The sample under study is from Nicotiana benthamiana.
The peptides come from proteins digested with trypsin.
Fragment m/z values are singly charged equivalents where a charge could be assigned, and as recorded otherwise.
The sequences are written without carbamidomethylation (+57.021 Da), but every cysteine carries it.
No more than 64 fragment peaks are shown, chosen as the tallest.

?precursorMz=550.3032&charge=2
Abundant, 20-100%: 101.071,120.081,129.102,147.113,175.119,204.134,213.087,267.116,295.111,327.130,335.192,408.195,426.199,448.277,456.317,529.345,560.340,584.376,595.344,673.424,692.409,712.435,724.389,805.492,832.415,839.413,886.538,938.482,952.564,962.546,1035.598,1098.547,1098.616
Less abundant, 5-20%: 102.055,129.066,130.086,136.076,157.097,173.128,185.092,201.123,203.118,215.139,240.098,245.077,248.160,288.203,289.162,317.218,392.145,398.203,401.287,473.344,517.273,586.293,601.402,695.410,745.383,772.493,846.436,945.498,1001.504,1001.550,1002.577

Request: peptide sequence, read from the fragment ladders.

The precursor at m/z 550.3032 with charge 2+ has a neutral mass of 1098.592 Da.

y ions read from the C-terminal end; the starting point is water plus a proton (19.018):
y1 175.119: +156.101 = R
y2 288.203: +113.084 = L/I
y3 401.287: +113.084 = L/I
y4 529.345: +128.058 = Q
y5 692.409: +163.064 = Y
y6 805.492: +113.083 = L/I
y7 952.564: +147.072 = F
From the last y ion to the intact peptide (MH+): 147.04 = M(+15.99)

Here is the b series, read from the N-terminus and starting from a proton (1.007):
b2 295.111: +294.104 = a mass that would fit F + M(+15.99), or M + Y
b3 408.195: +113.084 = L/I

Answer: the peptide is M(+15.99)FLYQILR, with calculated mass 1098.590 Da. The ladders do not distinguish L from I.

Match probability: 0.99
Matched peaks:
101.071 → imm. Q
120.081 → imm. F
136.076 → imm. Y
175.119 → y1
267.116 → a2
288.203 → y2
295.111 → b2
401.287 → y3
408.195 → b3
529.345 → y4
692.409 → y5
805.492 → y6
952.564 → y7